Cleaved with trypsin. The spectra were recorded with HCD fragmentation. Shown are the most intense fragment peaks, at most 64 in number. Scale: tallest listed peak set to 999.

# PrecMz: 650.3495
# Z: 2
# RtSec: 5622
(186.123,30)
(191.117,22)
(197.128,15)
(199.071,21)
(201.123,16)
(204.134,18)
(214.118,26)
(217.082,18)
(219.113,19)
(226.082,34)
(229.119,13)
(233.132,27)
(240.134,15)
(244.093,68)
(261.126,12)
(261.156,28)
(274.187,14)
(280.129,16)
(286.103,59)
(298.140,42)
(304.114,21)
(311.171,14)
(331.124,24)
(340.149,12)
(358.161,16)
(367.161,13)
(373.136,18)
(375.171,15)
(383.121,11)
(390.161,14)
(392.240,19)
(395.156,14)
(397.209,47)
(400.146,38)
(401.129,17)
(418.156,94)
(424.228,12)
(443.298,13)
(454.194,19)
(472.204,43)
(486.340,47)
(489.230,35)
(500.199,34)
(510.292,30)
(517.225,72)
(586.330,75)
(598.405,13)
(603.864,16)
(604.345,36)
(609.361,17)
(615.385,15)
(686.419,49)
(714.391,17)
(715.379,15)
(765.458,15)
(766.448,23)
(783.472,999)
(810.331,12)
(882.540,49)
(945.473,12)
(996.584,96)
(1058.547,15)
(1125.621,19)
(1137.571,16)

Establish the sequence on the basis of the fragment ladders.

The neutral mass of the precursor (m/z 650.3495, 2+) is 1298.684 Da.

y series, C-terminal residue first, counted from water plus a proton (19.018):
y2 274.187: +255.169 = possibly R + V
y4 486.340: +212.153 = possibly L/I + V
y5 615.385: +129.045 = E
y6 686.419: +71.034 = A
y7 783.472: +97.053 = P
y8 882.540: +99.068 = V
y9 996.584: +114.044 = N
y10 1125.621: +129.037 = E
From: last y ion; to: whole peptide (MH+); difference: 174.07 = perhaps S + S

Start at 1.007 (a proton) and follow the b series from the N-terminus:
b? 304.114: +303.107 = an unread stretch
b? 418.156: +114.042 = N
b? 517.225: +99.069 = V

From these steps alone: [174.07]ENVPAE[212.153][255.169].

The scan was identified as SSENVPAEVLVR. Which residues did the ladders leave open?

Gap 174.07 -> SS (174.064)
Gap 212.153 -> VL (212.152)
Gap 255.169 -> VR (255.170)
The peptide's calculated mass is 1298.683 Da.

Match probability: 99%
Ion assignments: int(NV-28) (186.123); int(VP) (197.128); int(SE-18) (199.071); int(EV-28) (201.123); int(NV) (214.118); int(SE) (217.082); int(EN-18) (226.082); int(EV) (229.119); int(EN) (244.093); y2 (274.187); int(PAE-18) (280.129); b3-18 (286.103); int(PAE) (298.140); b3 (304.114); int(NVP) (311.171); int(SEN) (331.124); a4 (390.161); y7^2 (392.240); int(VPAE) (397.209); b4-18 (400.146); b4-17 (401.129); b4 (418.156); y4 (486.340); a5 (489.230); b5-17 (500.199); int(PAEVL) (510.292); b5 (517.225); int(PAEVLV) (609.361); y5 (615.385); y6 (686.419); y7-18 (765.458); y7-17 (766.448); y7 (783.472); y8 (882.540); y9 (996.584); y10 (1125.621)